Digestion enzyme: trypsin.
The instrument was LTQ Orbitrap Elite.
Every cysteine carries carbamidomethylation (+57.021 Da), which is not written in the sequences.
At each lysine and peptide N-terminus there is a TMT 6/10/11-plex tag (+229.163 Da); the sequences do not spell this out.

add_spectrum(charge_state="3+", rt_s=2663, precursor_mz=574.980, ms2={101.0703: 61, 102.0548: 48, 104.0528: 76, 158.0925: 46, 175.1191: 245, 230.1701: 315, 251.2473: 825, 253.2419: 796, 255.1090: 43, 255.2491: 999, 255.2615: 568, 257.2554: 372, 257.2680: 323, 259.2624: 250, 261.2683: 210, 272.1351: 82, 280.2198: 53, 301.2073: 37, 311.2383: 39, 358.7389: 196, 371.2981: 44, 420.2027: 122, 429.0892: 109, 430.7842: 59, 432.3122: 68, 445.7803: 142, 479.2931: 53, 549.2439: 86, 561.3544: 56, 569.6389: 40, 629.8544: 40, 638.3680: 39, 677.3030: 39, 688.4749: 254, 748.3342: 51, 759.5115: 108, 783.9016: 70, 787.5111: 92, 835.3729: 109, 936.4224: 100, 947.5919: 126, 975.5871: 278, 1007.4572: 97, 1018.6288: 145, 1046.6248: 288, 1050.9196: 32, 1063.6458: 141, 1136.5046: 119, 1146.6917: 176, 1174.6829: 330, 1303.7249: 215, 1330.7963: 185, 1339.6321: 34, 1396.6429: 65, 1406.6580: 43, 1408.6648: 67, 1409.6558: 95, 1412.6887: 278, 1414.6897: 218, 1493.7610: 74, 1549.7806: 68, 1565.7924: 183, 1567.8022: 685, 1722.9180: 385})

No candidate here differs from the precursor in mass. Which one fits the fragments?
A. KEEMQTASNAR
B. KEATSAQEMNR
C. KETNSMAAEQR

B; KEATSAQEMNR. Series b and y, matched ions: 4 for A, 15 for B and 4 for C.

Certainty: 0.99
Marked peaks:
101.0703,Q immonium
102.0548,E immonium
104.0528,M immonium
158.0925,y1-NH3
175.1191,y1
230.1701,intact tag
272.1351,y2-NH3
358.7389,b2++
420.2027,y3
479.2931,b5-H2O++
549.2439,y4
677.3030,y5
688.4749,a2
748.3342,y6
759.5115,a3
787.5111,b3
835.3729,y7
936.4224,y8
947.5919,a5
975.5871,b5
1007.4572,y9
1018.6288,a6
1046.6248,b6
1136.5046,y10
1146.6917,a7
1174.6829,b7
1303.7249,b8
1722.9180,precursor